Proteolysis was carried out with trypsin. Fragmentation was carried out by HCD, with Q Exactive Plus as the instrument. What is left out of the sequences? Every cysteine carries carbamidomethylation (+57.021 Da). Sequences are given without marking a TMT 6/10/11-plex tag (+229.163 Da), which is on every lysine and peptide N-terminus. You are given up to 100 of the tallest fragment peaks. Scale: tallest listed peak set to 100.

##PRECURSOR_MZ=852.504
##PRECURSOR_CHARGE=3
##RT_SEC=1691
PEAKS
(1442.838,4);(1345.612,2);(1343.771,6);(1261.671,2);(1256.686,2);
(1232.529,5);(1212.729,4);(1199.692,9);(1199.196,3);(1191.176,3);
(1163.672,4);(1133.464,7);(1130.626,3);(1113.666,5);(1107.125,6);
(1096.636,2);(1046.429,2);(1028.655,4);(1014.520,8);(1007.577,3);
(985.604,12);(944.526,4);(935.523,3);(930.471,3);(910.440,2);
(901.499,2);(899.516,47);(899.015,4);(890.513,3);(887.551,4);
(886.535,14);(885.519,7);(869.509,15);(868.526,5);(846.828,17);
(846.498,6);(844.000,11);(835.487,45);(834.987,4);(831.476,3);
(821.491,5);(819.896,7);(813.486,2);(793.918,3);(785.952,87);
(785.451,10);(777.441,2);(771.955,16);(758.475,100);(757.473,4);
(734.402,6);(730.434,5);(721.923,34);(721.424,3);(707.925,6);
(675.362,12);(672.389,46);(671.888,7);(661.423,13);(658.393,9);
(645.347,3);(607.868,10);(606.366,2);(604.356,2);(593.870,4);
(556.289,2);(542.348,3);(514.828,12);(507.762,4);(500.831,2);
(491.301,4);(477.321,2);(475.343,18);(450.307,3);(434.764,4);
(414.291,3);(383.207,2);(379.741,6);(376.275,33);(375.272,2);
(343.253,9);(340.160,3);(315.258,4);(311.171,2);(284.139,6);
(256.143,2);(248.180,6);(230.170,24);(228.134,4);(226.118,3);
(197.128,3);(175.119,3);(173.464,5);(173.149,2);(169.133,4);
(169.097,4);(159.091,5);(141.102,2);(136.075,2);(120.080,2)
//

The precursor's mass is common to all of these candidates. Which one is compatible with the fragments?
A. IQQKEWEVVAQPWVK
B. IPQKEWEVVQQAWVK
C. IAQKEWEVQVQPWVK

IAQKEWEVQVQPWVK, candidate C. Match counts for b and y ions: 10 for A, 7 for B and 25 for C.

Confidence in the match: 99%
Fragment assignments:
m/z 159.091: imm. W
m/z 226.118: internal-QP
m/z 228.134: internal-VQ
m/z 230.170: tag ion
m/z 256.143: internal-PW-CO
m/z 284.139: internal-PW
m/z 315.258: a1
m/z 343.253: b1
m/z 376.275: y1
m/z 379.741: y4++
m/z 383.207: internal-PWV
m/z 414.291: b2
m/z 450.307: b4++
m/z 475.343: y2
m/z 514.828: b5++
m/z 542.348: b3
m/z 607.868: b6++
m/z 661.423: y3
m/z 672.389: b7++
m/z 721.923: b8++
m/z 758.475: y4
m/z 777.441: b9-NH3++
m/z 785.952: b9++
m/z 835.487: b10++
m/z 846.498: precursor-H2O+++
m/z 846.828: precursor-NH3+++
m/z 869.509: y5-NH3
m/z 886.535: y5
m/z 890.513: b11-H2O++
m/z 899.516: b11++
m/z 985.604: y6
m/z 1007.577: y12++
m/z 1028.655: b5
m/z 1096.636: y7-NH3
m/z 1107.125: y14++
m/z 1113.666: y7
m/z 1212.729: y8
m/z 1343.771: b7
m/z 1442.838: b8